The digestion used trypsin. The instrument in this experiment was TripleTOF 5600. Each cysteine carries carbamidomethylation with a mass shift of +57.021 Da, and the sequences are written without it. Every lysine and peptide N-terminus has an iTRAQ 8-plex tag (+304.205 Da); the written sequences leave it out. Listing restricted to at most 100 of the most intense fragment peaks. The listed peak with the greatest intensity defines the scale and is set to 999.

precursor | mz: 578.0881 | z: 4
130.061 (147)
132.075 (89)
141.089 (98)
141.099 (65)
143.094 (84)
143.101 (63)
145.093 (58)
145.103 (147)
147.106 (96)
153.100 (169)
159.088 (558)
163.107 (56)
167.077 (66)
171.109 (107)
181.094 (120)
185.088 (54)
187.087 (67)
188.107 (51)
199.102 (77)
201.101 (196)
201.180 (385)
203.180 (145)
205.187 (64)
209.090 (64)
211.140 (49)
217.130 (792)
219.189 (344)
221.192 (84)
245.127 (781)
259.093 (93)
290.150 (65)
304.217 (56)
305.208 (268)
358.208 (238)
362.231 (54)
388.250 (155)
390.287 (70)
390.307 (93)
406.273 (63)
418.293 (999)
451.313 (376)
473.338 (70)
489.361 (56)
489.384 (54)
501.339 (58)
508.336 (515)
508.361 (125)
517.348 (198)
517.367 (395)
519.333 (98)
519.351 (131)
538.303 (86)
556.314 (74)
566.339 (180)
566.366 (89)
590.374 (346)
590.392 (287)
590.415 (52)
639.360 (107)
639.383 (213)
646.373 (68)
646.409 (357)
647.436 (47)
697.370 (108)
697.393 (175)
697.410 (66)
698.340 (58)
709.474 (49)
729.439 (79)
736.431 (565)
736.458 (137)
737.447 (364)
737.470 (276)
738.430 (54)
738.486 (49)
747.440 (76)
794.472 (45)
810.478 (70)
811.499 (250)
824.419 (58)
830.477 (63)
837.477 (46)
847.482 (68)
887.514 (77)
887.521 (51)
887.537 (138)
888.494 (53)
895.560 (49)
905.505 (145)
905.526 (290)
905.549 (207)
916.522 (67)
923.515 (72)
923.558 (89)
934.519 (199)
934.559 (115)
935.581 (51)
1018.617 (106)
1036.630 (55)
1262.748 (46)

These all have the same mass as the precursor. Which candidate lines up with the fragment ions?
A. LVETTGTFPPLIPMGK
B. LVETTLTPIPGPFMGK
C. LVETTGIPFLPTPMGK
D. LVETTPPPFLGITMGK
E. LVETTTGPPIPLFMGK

C, namely LVETTGIPFLPTPMGK. Number of matched b and y ions: 8 for A, 6 for B, 13 for C, 6 for D and 6 for E.

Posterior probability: 99%
Peak annotations: 418.293: b1+, 736.431: y4+, 508.336: y2+, 517.367: b2+, 451.313: y1+, 646.409: b3+, 905.526: b6+, 639.383: y3+, 934.519: y6+, 1018.617: b7+, 390.307: a1+, 729.439: b4-H2O+, 887.514: b6-H2O+, 556.314: int PFLPT, 646.373: y9++, 916.522: y6-H2O+, 830.477: b5-H2O+, 489.361: a2+, 888.494: y14-NH3++, 837.477: y5+, 1262.748: b9+